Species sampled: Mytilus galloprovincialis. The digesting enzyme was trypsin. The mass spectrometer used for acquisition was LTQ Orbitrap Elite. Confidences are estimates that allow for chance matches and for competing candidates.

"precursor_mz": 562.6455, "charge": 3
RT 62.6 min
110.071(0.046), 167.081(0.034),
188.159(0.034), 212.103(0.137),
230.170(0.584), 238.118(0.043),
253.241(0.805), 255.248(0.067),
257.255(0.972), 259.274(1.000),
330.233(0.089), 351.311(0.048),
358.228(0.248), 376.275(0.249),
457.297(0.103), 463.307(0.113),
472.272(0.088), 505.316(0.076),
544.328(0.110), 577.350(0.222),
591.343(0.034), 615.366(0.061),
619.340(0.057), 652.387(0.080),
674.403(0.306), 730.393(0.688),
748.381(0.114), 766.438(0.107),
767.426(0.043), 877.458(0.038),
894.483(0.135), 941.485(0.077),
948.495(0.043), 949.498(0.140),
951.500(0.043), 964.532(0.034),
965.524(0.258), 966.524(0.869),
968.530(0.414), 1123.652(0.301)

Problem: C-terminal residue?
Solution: K (lysine).

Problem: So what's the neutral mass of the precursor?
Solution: The m/z less the proton mass (1.00728), all multiplied by 3, is 1684.915 Da.

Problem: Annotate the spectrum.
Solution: 730.393 b5 | 230.170 tag ion | 674.403 y4 | 376.275 y1 | 358.228 b1 | 577.350 y3 | 463.307 y2 | 544.328 b3 | 457.297 b2 | 330.233 a1 | 941.485 b7 | 615.366 b4

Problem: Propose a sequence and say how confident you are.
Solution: [TMT6plex]-QVSADPNAPNSK[TMT6plex]
Confidence: 0.99

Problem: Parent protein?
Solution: Talin (MGAL_10B081162, A0A8B6F0P5), residues 1334 to 1345.